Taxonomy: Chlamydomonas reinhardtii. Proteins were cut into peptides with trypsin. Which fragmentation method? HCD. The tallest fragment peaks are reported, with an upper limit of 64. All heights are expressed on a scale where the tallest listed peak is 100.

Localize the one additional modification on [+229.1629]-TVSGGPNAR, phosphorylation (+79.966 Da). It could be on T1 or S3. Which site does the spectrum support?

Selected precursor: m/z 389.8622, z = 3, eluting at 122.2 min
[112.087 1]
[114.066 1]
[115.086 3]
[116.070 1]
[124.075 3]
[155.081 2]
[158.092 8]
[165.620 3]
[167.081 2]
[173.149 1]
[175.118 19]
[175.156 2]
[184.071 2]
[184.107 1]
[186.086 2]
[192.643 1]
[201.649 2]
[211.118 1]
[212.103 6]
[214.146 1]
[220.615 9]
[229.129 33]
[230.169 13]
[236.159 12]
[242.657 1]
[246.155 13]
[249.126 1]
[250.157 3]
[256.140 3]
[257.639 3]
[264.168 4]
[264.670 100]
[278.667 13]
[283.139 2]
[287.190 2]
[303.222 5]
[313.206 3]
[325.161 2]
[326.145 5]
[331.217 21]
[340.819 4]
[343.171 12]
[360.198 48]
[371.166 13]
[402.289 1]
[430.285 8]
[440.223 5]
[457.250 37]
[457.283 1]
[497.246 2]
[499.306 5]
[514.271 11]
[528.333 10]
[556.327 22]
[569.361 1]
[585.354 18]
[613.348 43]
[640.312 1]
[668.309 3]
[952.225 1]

S3 bears the modification, and the peptide is [+229.1629]-TVS[+79.9663]GGPNAR. A modification at S3 accounts for b1 at 331.217 and b2 at 430.285, whereas one at T1 does not.

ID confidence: 99%
Marked peaks: {"y3": 360.20, "b5-H3PO4": 613.35, "y4": 457.25, "y4^2+": 229.13, "b4-H3PO4": 556.33, "b1": 331.22, "y1": 175.12, "y2": 246.16, "tag ion": 230.17, "y3-NH3": 343.17, "y5": 514.27, "y4-NH3^2+": 220.62, "y1-NH3": 158.09, "b2": 430.29, "int. PN": 212.10, "y4-NH3": 440.22, "b3-H3PO4": 499.31, "a1": 303.22, "int. GGPN": 326.15, "y5^2+": 257.64, "int. PNA": 283.14, "int. NA": 186.09, "int. GP": 155.08, "y5-NH3": 497.25, "imm. R-NH3": 112.09, "a2": 402.29, "y5-NH3^2+": 249.13, "int. PN-CO": 184.11, "y7-H3PO4": 640.31}